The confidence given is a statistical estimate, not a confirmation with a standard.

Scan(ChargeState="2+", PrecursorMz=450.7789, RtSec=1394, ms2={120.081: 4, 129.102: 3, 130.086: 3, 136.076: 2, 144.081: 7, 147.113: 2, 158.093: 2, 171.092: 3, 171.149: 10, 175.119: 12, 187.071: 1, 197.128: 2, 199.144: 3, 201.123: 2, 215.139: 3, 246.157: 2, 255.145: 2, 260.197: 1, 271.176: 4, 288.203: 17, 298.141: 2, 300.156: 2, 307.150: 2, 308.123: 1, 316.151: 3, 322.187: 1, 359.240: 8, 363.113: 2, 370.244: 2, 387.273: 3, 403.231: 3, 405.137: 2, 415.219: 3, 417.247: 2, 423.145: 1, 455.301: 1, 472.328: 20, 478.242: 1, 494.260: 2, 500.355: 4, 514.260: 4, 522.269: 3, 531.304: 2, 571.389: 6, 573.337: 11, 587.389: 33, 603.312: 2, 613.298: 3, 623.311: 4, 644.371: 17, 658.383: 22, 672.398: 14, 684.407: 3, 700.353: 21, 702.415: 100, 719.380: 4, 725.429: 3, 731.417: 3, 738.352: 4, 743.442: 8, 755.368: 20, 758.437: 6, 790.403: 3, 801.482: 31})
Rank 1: VVDSIVLR (99%)
Chemical formula: C40H73N11O12
Calculated monoisotopic mass: 899.5440 Da
Precursor mass error: -0.9 ppm
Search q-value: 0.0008
From protein: Amine oxidase domain-containing protein (CHLRE_13g587500v5, A0A2K3D0T7)
Observed mass: 899.543 Da
Order not shown by the fragments: none
Fragment matches: 702.415 [y6]; 587.389 [y5]; 801.482 [y7]; 288.203 [y2]; 175.119 [y1]; 171.149 [a2]; 500.355 [y4]; 271.176 [y2-NH3]; 684.407 [y6-H2O]; 387.273 [y3]; 316.151 [int DSI]; 199.144 [b2]; 415.219 [int VDSI]; 201.123 [int SI]; 158.093 [y1-NH3]; 370.244 [y3-NH3]; 298.141 [int DSI-H2O]

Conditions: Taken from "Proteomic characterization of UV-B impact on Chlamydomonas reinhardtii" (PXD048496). Species: Chlamydomonas reinhardtii. Sample details: material: cells, membrane-enriched pellet; treatment: UV-B; time: 16 h; medium: High Salt Medium. Digest: trypsin. Data acquired on Q Exactive HF.